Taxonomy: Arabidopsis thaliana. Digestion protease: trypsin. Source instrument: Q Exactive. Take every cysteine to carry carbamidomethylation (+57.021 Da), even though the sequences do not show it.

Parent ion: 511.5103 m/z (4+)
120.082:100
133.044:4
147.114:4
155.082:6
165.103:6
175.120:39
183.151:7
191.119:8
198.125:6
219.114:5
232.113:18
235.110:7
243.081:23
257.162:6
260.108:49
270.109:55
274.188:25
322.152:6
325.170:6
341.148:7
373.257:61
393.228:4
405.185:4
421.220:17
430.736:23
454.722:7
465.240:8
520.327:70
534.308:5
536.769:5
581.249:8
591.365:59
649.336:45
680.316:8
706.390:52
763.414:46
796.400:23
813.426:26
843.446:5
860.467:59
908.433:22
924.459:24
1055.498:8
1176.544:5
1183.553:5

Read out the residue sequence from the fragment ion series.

The precursor m/z of 511.5103 at charge 4+ translates to a neutral mass of 2042.012 Da.

Starting from water plus a proton (19.018), the y series reads from the C-terminus:
y1 175.120: +156.102 = R
y2 274.188: +99.068 = V
y3 373.257: +99.069 = V
y4 520.327: +147.070 = F
y5 591.365: +71.038 = A
y6 706.390: +115.025 = D
y7 763.414: +57.024 = G
y8 860.467: +97.053 = P
From: last y ion; to: whole peptide (MH+); difference: 1182.55 = a stretch of undetermined residues

Take a proton (1.007) as the start and read the b series from the N-terminus:
b2 260.108: +259.101 = possibly C(+57.02) + V, or M + Q (order not shown)
b ion 581.249: +321.141 = a stretch of undetermined residues
b ion 680.316: +99.067 = V
b ion 908.433: +228.117 = possibly D + L/I, or E + V (order not shown)
b ion 1055.498: +147.065 = F
b ion 1183.553: +128.055 = Q

Reading, N- to C-terminus: {259.101}{321.141}V{228.117}FQPGDAFVVR (unresolved stretches are given as masses).

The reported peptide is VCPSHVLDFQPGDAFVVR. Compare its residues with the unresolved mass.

259.101 = VC(+57.02) (calculated 259.099)
321.141 = PSH (calculated 321.144)
228.117 = LD (calculated 228.111)
Total: 2042.004 Da calculated, 2042.012 Da from the precursor.

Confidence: confident, 99%
Assigned peaks: {"y1": 175.120, "y2": 274.188, "y3": 373.257, "y4": 520.327, "y5": 591.365, "y6": 706.390, "y7": 763.414, "y8": 860.467, "y8++": 430.736, "b2": 260.108, "b5": 581.249, "b6": 680.316, "b8": 908.433, "b8++": 454.722, "b9": 1055.498, "b10": 1183.553, "y2-NH3": 257.162, "y8-NH3": 843.446, "a2": 232.113, "PG internal": 155.082, "AF-CO internal": 191.119, "AF internal": 219.114, "PGD internal": 270.109, "PSH internal": 322.152, "PGDA internal": 341.148, "PSHV internal": 421.220, "PSHVL internal": 534.308, "PSHVLD internal": 649.336, "imm F": 120.082, "imm C(cam)": 133.044}